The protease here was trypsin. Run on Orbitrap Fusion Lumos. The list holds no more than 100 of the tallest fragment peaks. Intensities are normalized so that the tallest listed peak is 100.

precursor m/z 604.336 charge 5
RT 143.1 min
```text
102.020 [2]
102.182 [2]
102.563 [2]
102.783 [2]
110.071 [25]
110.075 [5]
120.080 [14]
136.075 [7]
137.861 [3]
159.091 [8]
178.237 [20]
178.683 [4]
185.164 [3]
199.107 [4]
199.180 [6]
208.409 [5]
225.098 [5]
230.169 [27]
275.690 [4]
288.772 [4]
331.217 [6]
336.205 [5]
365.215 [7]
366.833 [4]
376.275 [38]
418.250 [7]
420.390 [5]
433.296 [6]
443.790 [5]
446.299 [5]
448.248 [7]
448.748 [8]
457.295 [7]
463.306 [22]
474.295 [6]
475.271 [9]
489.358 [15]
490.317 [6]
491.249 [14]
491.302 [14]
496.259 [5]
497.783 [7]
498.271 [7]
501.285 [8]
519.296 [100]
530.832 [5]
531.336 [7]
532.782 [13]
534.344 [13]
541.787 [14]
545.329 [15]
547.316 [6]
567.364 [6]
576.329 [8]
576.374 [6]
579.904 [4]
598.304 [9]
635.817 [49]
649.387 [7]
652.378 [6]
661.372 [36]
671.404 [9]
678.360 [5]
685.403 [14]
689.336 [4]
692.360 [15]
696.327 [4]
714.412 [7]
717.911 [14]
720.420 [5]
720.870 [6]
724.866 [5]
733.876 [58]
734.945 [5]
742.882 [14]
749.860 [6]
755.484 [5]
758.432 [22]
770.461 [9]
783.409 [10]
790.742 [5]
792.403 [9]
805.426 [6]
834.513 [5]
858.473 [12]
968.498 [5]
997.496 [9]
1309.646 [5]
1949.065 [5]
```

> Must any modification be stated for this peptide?
Yes, specifically a TMT 6/10/11-plex tag on the N-terminus and a TMT 6/10/11-plex tag on K24.

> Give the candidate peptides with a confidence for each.
* [TMT6plex]-ELVDTAHSMGITVLLDVVHSHASK[TMT6plex]: near certain, 99%

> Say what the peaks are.
110.071: immonium H
225.098: int(HS)
230.169: intact tag
331.217: a1+
336.205: y4++
365.215: y8+++
376.275: y1+
448.248: y6++
463.306: y2+
497.783: y7++
498.271: b7++
532.782: b8-H2O++
534.344: y3+
541.787: b8++
547.316: y8++
598.304: b9-H2O++
635.817: b10++
661.372: y10++
671.404: y4+
692.360: b11++
717.911: y11++
733.876: b12-H2O++
742.882: b12++
758.432: y5+
783.409: b13-H2O++
858.473: b6+

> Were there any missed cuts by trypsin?
No missed cleavages.

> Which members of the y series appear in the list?
y1, y2, y3, y4, y5, y6, y7, y8, y10 and y11.

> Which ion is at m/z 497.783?
You are looking at y7++ at m/z 497.783, which corresponds to the last 7 residues (VHSHASK), charge 2+.